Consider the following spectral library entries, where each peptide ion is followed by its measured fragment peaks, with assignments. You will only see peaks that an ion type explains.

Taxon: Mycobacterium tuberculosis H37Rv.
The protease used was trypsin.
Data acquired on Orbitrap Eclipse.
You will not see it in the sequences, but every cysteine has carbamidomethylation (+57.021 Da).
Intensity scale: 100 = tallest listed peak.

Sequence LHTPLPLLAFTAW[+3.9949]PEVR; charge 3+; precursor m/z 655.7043
<peaks>
120.081,38 F immonium
145.097,4 internal TA-CO
173.093,6 internal TA
175.119,11 y1
183.149,9 internal PL-CO
211.144,11 internal PL
221.127,4 internal FT-CO
231.113,8 internal FT-H2O
234.123,4 internal AW[+3.9949]-CO
239.114,5 internal HT
249.124,7 internal FT
250.644,5 y4²⁺
251.150,27 b2
262.118,6 internal AW[+3.9949]
274.187,30 y2
302.150,12 internal AFT-H2O
320.160,4 internal AFT
324.229,6 internal LPL
330.197,25 b6²⁺
352.198,23 b3
386.740,18 b7²⁺
421.278,10 internal PLPL
443.282,37 b8²⁺
478.800,23 b9²⁺
483.255,10 y4-NH3
496.257,6 y8-H2O²⁺
500.283,100 y4
534.365,5 internal PLPLL
544.327,11 b5-H2O
562.335,32 b5
593.851,6 b11-H2O²⁺
673.331,22 y5-NH3
690.357,53 y5
754.460,30 b7-H2O
761.394,81 y6
772.471,61 b7
862.440,88 y7
867.544,14 b8-H2O
885.553,21 b8
928.598,5 a9
938.581,18 b9-H2O
956.591,32 b9
991.489,13 y8-H2O
1009.507,66 y8
1062.539,8 y9-H2O
1080.545,38 y9
1103.656,5 b10
1193.631,9 y10
</peaks>
ID confidence: 0.90